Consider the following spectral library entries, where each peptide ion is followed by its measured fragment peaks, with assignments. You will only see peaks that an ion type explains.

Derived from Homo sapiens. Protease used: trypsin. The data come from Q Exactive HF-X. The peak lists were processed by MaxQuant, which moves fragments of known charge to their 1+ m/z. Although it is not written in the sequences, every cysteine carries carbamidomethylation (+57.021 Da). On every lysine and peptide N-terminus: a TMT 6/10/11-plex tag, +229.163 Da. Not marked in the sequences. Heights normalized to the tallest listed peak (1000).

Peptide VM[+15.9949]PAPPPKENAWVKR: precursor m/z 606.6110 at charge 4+
102.055 ... 25 "imm. E"
112.087 ... 19 "imm. R-NH3"
159.092 ... 19 "imm. W"
175.119 ... 134 "y1"
230.170 ... 577 "whole tag"
301.244 ... 363 "a1"
329.239 ... 222 "b1"
412.276 ... 161 "b2-CH4SO"
476.274 ... 286 "b2"
552.371 ... 73 "int(PPK)"
580.366 ... 245 "b4-CH4SO"
1002.607 ... 84 "y6"
1585.960 ... 257 "y9"
1665.986 ... 106 "y10-NH3"
1683.013 ... 663 "y10"
1780.065 ... 1000 "y11"
2423.409 ... 378 "precursor"
Posterior probability: 99%

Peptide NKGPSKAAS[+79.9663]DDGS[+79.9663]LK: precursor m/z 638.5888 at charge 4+
230.170 ... 1000 "whole tag"
344.213 ... 41 "b1"
351.239 ... 46 "b2²⁺"
376.276 ... 219 "y1"
471.793 ... 17 "b5²⁺"
481.305 ... 21 "b8³⁺"
489.360 ... 85 "y2"
558.383 ... 33 "y3-H3PO4"
615.402 ... 138 "y4-H3PO4"
673.476 ... 71 "a2"
730.430 ... 72 "y5-H3PO4"
758.492 ... 62 "b3"
1299.836 ... 24 "b6"
1342.878 ... 31 "a7"
1370.872 ... 67 "b7"
1625.957 ... 199 "b10-H3PO4"
1740.984 ... 220 "b11-H3PO4"
Posterior probability: 99%

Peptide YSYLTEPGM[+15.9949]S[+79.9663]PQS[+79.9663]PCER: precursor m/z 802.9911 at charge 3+
101.071 ... 45 "imm. Q"
102.055 ... 246 "imm. E"
136.076 ... 186 "imm. Y"
155.082 ... 244 "int(PG)"
158.093 ... 47 "y1-NH3"
175.119 ... 374 "y1"
213.087 ... 58 "int(TE-H2O)"
226.119 ... 115 "int(PQ)"
230.171 ... 613 "whole tag"
231.098 ... 45 "int(TE)"
258.091 ... 63 "int(PC)"
302.117 ... 128 "int(PGM[+15.9949])"
304.162 ... 113 "y2"
365.239 ... 118 "a1"
393.234 ... 255 "b1"
452.271 ... 66 "a2"
462.255 ... 40 "b2-H2O"
464.193 ... 43 "y3"
480.266 ... 510 "b2"
543.235 ... 42 "y4-H2O"
544.219 ... 55 "y4-NH3"
561.246 ... 1000 "y4"
615.335 ... 288 "a3"
625.318 ... 114 "b3-H2O"
630.270 ... 369 "y5-H3PO4"
643.330 ... 975 "b3"
710.234 ... 41 "y5-H2O"
728.244 ... 39 "y5"
728.419 ... 147 "a4"
756.415 ... 737 "b4"
758.326 ... 122 "y6-H3PO4"
829.467 ... 79 "a5"
839.452 ... 397 "b5-H2O"
855.379 ... 579 "y7-H3PO4"
857.463 ... 539 "b5"
953.355 ... 186 "y7"
958.511 ... 204 "a6"
968.495 ... 213 "b6-H2O"
986.505 ... 490 "b6"
1022.377 ... 100 "y8-H3PO4"
1122.568 ... 47 "b8-H2O"
1323.487 ... 144 "y11-H3PO4"
Posterior probability: 99%

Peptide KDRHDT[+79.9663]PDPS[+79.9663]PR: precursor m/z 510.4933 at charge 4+
110.071 ... 114 "imm. H"
112.087 ... 86 "imm. R-NH3"
157.108 ... 21 "y1-H2O"
158.093 ... 28 "y1-NH3"
175.119 ... 242 "y1"
185.092 ... 20 "int(PD-CO)"
213.087 ... 33 "int(PD)"
230.171 ... 161 "whole tag"
253.093 ... 16 "int(HD)"
254.162 ... 30 "y2-H2O"
255.146 ... 49 "y2-NH3"
272.172 ... 487 "y2"
421.269 ... 19 "b3-NH3²⁺"
438.246 ... 842 "y4-H3PO4"
536.223 ... 15 "y4"
650.327 ... 66 "y6-H3PO4"
702.456 ... 119 "b2"
858.557 ... 104 "b3"
967.621 ... 36 "a4"
978.588 ... 33 "b4-NH3"
995.614 ... 81 "b4"
1092.626 ... 78 "b5-H2O"
1093.615 ... 22 "b5-NH3"
1110.643 ... 435 "b5"
1193.680 ... 1000 "b6-H3PO4"
1405.760 ... 726 "b8-H3PO4"
1503.735 ... 48 "b8"
Posterior probability: 99%